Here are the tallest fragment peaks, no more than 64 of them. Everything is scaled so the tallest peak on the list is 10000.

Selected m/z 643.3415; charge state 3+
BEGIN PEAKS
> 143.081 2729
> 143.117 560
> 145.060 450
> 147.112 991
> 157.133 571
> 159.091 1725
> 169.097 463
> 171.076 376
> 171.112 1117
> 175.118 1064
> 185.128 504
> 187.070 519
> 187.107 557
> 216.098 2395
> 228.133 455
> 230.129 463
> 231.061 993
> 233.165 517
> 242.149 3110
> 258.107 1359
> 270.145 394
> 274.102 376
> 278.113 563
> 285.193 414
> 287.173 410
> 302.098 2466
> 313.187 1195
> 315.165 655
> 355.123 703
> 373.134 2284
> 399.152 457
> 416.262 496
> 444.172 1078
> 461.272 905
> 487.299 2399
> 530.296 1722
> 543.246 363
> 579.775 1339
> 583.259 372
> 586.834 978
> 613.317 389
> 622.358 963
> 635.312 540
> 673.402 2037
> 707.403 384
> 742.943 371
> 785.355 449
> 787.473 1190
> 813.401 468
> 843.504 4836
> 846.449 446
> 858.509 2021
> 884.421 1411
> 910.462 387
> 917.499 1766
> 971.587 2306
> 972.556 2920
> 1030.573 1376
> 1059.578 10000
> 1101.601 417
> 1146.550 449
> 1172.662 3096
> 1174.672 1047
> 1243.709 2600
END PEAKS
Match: AADDAAGLAISEGLK(cm)AQIR
Match probability: 0.75
Measured neutral mass: 1927.003 Da
Fragment assignments: {"143.08": "b2", "143.12": "int(GL-28)", "157.13": "int(LA-28)", "171.11": "int(GL)", "175.12": "y1", "185.13": "int(LA)", "187.07": "int(AD)", "231.06": "int(DD)", "242.15": "int(QI)", "258.11": "b3", "274.10": "int(SEG)", "302.10": "int(ADD)", "313.19": "int(AQI)", "355.12": "b4-18", "373.13": "b4", "416.26": "y3", "444.17": "b5", "487.30": "y4", "530.30": "y9^2", "586.83": "y10^2", "622.36": "y11^2", "673.40": "y5", "707.40": "y13^2", "843.50": "y7", "972.56": "y8", "1059.58": "y9", "1172.66": "y10", "1243.71": "y11"}

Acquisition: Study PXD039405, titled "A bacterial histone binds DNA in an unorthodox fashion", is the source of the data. Conditions of this sample: organism: Bdellovibrio bacteriovorus; material: cells; extract: whole cell extract; method: Q Exactive, HCD, 120 min gradient. The digest was prepared with trypsin. Dissociation method: HCD.